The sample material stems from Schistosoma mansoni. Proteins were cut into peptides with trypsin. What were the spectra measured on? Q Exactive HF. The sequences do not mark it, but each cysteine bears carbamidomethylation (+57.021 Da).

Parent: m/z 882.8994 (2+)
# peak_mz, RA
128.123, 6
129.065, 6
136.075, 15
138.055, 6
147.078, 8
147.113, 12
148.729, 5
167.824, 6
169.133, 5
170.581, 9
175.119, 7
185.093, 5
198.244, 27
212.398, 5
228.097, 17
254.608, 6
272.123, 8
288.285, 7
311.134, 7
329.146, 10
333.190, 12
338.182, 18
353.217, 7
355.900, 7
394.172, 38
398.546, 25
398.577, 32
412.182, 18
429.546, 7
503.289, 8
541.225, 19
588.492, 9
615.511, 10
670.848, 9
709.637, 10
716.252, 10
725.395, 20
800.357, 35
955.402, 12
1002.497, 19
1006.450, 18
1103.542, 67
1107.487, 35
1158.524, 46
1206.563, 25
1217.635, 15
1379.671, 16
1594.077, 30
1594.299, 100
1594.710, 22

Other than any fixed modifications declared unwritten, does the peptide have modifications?
Yes (acetylation on the N-terminus).

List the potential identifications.
[Acetyl]-GQTTEVTSNDDELWK (near certain)

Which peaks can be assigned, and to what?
{"147.113": "y(1)", "333.190": "y(2)", "1006.450": "y(8)", "1107.487": "y(9)", "1206.563": "y(10)", "228.097": "b(2)", "329.146": "b(3)", "311.134": "b(3)-H2O", "412.182": "b(4)-H2O", "541.225": "b(5)-H2O"}
Apparently also in the isolation window: GDVLYLTNYPNEPIR (2+, m/z 882.45): y(1) 175.119, b(3) 272.123, y(6) 725.395, y(8) 1002.497, y(9) 1103.542